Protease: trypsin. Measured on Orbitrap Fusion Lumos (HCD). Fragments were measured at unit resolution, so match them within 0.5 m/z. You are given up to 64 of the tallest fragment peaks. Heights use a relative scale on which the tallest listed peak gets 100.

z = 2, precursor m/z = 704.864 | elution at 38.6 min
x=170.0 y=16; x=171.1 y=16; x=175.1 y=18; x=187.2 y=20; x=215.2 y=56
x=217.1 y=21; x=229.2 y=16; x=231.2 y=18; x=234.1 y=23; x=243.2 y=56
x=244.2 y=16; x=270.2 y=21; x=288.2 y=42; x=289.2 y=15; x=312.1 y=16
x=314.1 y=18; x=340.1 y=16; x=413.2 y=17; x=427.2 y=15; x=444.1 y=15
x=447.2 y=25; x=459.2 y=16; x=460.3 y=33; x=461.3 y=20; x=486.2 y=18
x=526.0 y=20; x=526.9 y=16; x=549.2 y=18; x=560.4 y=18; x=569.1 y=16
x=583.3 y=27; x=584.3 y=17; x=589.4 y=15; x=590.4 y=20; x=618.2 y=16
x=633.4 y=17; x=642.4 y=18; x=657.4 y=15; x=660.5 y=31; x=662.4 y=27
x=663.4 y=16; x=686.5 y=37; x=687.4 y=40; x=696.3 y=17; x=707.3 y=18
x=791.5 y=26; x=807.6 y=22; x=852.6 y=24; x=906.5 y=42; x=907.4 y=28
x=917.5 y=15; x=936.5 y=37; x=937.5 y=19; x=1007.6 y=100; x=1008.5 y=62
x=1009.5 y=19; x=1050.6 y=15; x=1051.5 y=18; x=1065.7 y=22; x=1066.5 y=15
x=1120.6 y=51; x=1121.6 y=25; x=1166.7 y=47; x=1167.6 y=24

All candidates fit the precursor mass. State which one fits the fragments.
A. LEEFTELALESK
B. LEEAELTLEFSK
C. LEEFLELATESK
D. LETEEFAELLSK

Answer: D (LETEEFAELLSK). b and y ion matches: 5 for A, 4 for B, 4 for C and 10 for D.

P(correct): 99%
Fragment ions:
a2 215.2
y2 234.1
b2 243.2
y4 460.3
y5 589.4
y6-H2O 642.4
y6 660.5
y7 807.6
y8 936.5
y8 M+1 937.5
y9 1065.7
y9 M+1 1066.5
y10 1166.7
y10 M+1 1167.6